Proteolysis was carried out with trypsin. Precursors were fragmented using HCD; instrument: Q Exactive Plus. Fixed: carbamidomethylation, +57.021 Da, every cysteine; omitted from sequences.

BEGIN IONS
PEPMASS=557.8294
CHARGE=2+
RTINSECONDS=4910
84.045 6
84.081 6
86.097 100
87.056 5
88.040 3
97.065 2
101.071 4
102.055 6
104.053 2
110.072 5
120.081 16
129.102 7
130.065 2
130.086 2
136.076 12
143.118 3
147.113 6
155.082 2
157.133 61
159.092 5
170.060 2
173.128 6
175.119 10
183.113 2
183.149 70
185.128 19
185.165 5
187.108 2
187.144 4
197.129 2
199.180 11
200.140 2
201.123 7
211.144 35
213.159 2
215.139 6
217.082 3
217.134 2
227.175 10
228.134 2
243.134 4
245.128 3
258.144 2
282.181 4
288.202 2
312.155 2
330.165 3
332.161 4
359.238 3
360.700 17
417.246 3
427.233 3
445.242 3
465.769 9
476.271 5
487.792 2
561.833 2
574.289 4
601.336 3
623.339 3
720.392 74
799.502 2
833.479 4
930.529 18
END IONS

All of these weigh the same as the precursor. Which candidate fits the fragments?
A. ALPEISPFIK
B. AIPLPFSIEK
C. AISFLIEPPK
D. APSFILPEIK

Answer: B, AIPLPFSIEK. Per candidate, the matched b and y ions number 7 for A, 11 for B, 4 for C and 1 for D.

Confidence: 99%
Peak labels: 86.097 = imm L/I; 720.392 = y6; 183.149 = int(IP-CO); 157.133 = a2; 211.144 = int(IP); 185.128 = b2; 930.529 = y8; 360.700 = y6^2; 120.081 = imm F; 465.769 = y8^2; 129.102 = y1-H2O; 201.123 = int(SI); 102.055 = imm E; 84.045 = imm E-H2O; 84.081 = imm K-NH3; 173.128 = int(SI-CO); 147.113 = y1; 215.139 = int(IE-CO); 476.271 = y4; 574.289 = int(PFSIE); 243.134 = int(IE); 833.479 = y7; 332.161 = int(PFS); 282.181 = b3; 330.165 = int(SIE); 623.339 = y5; 417.246 = y7^2; 445.242 = int(LPFS); 245.128 = int(PF); 183.113 = int(SI-H2O); 130.086 = y1-NH3; 217.134 = int(PF-CO); 312.155 = int(SIE-H2O); 258.144 = y2-H2O